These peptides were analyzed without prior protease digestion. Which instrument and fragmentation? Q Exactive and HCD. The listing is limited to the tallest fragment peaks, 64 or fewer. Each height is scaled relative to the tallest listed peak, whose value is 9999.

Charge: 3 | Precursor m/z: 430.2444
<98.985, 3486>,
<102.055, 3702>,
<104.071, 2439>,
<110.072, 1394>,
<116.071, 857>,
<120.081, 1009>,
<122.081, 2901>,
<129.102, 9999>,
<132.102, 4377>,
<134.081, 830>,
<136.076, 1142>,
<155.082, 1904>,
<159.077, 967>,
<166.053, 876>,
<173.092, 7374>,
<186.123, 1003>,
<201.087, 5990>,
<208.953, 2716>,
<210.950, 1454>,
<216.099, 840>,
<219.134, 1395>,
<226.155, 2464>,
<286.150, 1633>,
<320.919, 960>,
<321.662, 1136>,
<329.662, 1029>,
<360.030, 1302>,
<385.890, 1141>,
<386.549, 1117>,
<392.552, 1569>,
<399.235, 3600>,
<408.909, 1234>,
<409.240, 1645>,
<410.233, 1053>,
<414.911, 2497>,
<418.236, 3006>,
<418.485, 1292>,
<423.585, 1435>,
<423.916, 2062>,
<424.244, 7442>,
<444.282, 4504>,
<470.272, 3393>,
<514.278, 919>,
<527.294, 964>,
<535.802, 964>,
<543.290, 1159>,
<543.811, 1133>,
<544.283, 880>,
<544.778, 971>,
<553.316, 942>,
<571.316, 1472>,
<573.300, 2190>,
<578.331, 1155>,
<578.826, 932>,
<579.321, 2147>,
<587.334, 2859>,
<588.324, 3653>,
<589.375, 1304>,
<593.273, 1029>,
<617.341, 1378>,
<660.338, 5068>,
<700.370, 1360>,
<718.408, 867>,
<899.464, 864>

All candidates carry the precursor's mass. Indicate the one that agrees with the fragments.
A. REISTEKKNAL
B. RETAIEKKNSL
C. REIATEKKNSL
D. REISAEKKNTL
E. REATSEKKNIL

Candidate C: REIATEKKNSL.

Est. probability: 99%
Matched peaks:
  132.10 y1
  219.13 y2
  589.38 y5
  718.41 y6
  410.23 y7 2+
  286.15 b2
  399.24 b3
  470.27 b4
  571.32 b5
  700.37 b6
  535.80 b9 2+
  579.32 b10 2+
  553.32 b5-H2O
  527.29 b9-NH3 2+
  424.24 prec-H2O 3+
  102.06 E immonium